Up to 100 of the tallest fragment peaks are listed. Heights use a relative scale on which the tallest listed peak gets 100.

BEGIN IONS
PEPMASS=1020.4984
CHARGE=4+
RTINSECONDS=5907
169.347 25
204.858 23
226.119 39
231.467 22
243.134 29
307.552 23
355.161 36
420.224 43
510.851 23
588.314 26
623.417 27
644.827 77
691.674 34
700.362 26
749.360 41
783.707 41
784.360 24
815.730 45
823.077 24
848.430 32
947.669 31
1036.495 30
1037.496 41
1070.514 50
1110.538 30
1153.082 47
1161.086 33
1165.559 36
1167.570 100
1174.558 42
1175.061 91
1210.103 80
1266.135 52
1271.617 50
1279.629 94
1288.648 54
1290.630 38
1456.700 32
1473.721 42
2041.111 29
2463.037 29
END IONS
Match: DRPLATPRHEDPHYTLGDFEPLPQEPPPQPDFEQL
Chance of being right: 0.60
Other candidates: other - 0.40
Precursor neutral mass: 4077.964 Da
Labelled peaks: y10 (1167.57); b22++ (1279.63); b20++ isotope (1175.06); b11++ (644.83); b11 (1288.65); b11-NH3 (1271.62); y9 (1070.51); b21+++ (815.73); internal PPPQ (420.22); b20++ (1174.56); internal PQE (355.16); b20-H2O++ (1165.56); b25++ (1456.70); b18++ (1036.50); y2-NH3 (243.13)

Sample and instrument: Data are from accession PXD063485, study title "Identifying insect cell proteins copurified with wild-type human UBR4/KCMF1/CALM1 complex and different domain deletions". Sample source (organism): Trichoplusia ni. The sample: strain: High Five cells; material: purified recombinant human UBR4/KCMF1/CALM1 complex with copurified insect proteins; extract: HisTrap affinity and size-exclusion purification. The digesting enzyme was Asp-N. Fragmentation: HCD; instrument: Orbitrap Exploris 480.